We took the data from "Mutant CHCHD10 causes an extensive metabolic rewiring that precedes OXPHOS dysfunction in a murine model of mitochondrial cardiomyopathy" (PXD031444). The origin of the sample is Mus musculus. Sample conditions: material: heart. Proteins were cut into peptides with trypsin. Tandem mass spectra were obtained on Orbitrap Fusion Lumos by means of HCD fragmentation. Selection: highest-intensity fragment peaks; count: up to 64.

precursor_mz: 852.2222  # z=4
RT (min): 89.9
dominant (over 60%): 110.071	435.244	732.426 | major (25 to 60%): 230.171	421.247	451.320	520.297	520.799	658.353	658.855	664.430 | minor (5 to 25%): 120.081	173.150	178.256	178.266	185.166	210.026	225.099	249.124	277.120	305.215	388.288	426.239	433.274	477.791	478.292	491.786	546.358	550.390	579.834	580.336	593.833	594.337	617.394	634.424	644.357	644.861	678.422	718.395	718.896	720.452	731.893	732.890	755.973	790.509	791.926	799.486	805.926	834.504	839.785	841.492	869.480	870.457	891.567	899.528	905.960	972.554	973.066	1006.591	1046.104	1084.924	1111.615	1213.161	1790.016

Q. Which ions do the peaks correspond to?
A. 451.320: y1 +K[+304.2071] | 550.390: y2 +V | 664.430: y3 +N | 891.567: y5 +NI | 1006.591: y6 +D | 834.504: y10++ | 972.554: y12++ +FE | 433.274: b1 +[+304.2071]-Q | 546.358: b2 +L | 617.394: b3 +A | 732.426: b4 +D | 869.480: b5 +H | 435.244: b5++ | 491.786: b6++ +L | 520.297: b7++ +G | 593.833: b8++ +F | 658.353: b9++ +E | 731.893: b10++ +F | 426.239: b5-H2O++ | 841.492: a5 | 249.124: internal-FE-CO | 277.120: internal-FE | 110.071: imm. H | 120.081: imm. F | 305.215: whole tag | 520.799: b7++ M+1 | 594.337: b8++ M+1 | 658.855: b9++ M+1

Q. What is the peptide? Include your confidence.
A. [+304.2071]-QLADHLGFEFFEASAK[+304.2071]DNINVK[+304.2071]
Chance of being right: 99%

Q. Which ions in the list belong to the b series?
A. b1, b2, b3, b4, b5, b6, b7, b8, b9 and b10.

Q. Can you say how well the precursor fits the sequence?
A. Theory gives m/z 852.2210; the error is then +1.4 ppm.